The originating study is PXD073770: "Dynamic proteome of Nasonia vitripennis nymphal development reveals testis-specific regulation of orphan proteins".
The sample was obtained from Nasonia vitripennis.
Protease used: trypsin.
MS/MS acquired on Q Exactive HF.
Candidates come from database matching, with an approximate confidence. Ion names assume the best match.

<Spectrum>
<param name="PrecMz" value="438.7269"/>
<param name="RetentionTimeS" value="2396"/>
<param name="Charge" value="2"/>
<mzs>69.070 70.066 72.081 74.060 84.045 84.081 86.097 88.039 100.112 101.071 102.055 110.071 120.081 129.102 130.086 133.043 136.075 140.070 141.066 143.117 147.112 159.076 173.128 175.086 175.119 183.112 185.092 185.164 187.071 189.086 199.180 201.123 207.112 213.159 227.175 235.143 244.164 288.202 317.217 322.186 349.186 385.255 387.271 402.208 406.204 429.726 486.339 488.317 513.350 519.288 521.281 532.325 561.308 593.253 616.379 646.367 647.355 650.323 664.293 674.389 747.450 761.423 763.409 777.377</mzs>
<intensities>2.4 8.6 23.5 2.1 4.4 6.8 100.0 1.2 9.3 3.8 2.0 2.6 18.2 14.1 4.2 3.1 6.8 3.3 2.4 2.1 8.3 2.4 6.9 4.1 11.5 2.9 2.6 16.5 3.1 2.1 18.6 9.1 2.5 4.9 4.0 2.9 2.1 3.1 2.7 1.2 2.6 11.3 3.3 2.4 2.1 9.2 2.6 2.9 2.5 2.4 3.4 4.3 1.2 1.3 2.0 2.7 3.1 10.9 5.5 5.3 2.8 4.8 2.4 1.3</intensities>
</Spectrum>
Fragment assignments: {"y1 +K": 147.112, "y2 +W(+15.99)": 349.186, "y4 +DE": 593.253, "y5 +A": 664.293, "y6 +L": 777.377, "b2 +VL": 213.159, "y1-H2O": 129.102, "y1-NH3": 130.086, "a2": 185.164, "int. AD-CO": 159.076, "int. AD": 187.071, "immonium V": 72.081, "immonium E-H2O": 84.045, "immonium K-NH3": 84.081, "immonium L/I": 86.097, "immonium D": 88.039, "immonium E": 102.055}
Putative IDs:
- VLADEW(+15.99)K	moderate, 75%
Neutral mass: 875.439 Da